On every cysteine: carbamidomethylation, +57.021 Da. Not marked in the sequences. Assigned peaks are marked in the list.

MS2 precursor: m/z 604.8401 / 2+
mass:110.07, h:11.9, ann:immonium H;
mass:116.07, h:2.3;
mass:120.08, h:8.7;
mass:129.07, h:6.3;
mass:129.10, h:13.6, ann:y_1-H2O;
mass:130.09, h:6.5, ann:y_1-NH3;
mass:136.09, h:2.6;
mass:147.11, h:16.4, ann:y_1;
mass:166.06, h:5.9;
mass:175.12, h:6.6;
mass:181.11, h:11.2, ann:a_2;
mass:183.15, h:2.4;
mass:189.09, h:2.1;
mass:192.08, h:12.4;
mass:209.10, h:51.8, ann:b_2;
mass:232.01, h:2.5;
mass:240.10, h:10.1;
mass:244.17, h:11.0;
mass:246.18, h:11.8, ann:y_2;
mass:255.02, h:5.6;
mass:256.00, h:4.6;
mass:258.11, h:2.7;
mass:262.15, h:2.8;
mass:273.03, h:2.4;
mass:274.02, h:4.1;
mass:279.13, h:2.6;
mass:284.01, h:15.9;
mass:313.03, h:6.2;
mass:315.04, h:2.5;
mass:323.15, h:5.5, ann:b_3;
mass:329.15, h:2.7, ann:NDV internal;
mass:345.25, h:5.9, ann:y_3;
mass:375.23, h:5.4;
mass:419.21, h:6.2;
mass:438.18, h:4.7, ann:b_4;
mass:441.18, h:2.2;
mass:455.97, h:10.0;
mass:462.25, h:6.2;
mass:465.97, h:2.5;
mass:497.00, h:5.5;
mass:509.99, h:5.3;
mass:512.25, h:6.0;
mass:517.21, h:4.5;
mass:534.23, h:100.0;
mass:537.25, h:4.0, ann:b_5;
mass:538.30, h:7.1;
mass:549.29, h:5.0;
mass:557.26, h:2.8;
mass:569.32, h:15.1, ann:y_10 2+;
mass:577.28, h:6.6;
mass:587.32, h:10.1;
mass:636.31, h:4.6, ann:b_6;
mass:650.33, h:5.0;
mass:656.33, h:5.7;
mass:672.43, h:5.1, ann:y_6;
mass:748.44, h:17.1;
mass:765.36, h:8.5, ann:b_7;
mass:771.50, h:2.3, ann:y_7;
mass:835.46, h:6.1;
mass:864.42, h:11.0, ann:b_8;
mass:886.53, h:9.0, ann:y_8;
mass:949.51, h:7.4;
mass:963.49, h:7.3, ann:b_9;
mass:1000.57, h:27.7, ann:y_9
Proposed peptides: {"AHNDVVEVVVK": "99%"}
Modifications: none; Chemical formula: C53H89N15O17; Matched intensity: 40%; Backbone bonds with an ion: 10 of 10; From protein: Poly [ADP-ribose] polymerase tankyrase-2 (TNKS2, Q9H2K2); Taxon: Homo sapiens; Observed mass: 1207.666 Da; Stretches of unproven order: none

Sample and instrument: Sampled organism(s): Homo sapiens. Cleavage enzyme: trypsin. How were the ions fragmented? By HCD.